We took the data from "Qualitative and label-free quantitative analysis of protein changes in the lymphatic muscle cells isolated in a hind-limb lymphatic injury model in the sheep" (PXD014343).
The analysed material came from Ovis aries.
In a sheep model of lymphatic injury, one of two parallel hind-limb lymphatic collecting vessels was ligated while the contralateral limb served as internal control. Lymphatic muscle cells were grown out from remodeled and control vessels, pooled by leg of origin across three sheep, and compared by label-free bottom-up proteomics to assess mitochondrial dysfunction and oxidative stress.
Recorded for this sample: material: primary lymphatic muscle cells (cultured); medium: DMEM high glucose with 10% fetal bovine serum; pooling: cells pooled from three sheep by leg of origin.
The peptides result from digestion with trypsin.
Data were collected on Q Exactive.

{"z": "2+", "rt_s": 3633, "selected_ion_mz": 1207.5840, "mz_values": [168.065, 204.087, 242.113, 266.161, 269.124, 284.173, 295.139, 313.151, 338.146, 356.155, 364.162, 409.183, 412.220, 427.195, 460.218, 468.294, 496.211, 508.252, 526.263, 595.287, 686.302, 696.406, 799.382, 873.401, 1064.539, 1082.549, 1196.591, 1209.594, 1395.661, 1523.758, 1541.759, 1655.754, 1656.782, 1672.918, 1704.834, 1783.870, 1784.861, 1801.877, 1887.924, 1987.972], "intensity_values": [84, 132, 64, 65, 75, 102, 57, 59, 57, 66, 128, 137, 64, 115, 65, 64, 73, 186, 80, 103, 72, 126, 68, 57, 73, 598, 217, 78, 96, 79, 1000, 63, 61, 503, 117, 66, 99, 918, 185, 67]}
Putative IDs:
  GGPGSAVSPYPTFNPSSDVEALHK (confidence 99%)
Molecular formula: C107H160N28O36
Monoisotopic mass: 2413.1550 Da
Mass error: -0.6 ppm
Bonds covered: 12 of 23
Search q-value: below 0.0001
Observed mass: 2413.153 Da
Fragment assignments:
- internal PGS, 242.113
- y2-H2O, 266.161
- b4, 269.124
- y2, 284.173
- internal PGSA, 313.151
- b5-H2O, 338.146
- b5, 356.155
- b6-H2O, 409.183
- internal PGSAV, 412.220
- b6, 427.195
- internal PTFN, 460.218
- y4, 468.294
- b7-H2O, 508.252
- b7, 526.263
- b8-H2O, 595.287
- y6, 696.406
- b10, 873.401
- y10-H2O, 1064.539
- y10, 1082.549
- y11, 1196.591
- y14-H2O, 1523.758
- y14, 1541.759
- y15, 1704.834
- y16-H2O, 1783.870
- y16-NH3, 1784.861
- y16, 1801.877
- y18, 1987.972